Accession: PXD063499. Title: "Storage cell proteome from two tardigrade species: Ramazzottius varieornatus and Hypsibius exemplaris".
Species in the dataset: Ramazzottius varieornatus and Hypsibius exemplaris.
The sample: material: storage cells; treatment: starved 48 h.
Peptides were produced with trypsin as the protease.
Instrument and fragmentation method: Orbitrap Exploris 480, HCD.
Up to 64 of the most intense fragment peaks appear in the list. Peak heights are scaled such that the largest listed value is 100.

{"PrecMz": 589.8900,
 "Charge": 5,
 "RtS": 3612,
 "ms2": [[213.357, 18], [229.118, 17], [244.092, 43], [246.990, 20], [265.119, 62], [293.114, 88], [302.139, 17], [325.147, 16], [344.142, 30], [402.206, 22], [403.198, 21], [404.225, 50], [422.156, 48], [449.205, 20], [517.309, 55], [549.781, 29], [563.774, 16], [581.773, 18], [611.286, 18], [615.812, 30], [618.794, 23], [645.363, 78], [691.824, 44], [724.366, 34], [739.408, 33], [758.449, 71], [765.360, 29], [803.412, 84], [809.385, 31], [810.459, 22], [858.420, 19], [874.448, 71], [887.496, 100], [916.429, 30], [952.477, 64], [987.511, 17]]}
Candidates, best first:
  TGHTHTTKNEQFFSVDQLASAM[Oxidation]HTLK (40%)
Observed mass: 2944.414 Da
Annotated peaks: 402.206 [y7++], 449.205 [internal-FSVD], 549.781 [y10-NH3++], 615.812 [y11++], 691.824 [b12++], 739.408 [y7-CH4SO], 765.360 [b13++], 803.412 [y7], 858.420 [b15++], 874.448 [y8], 987.511 [y9]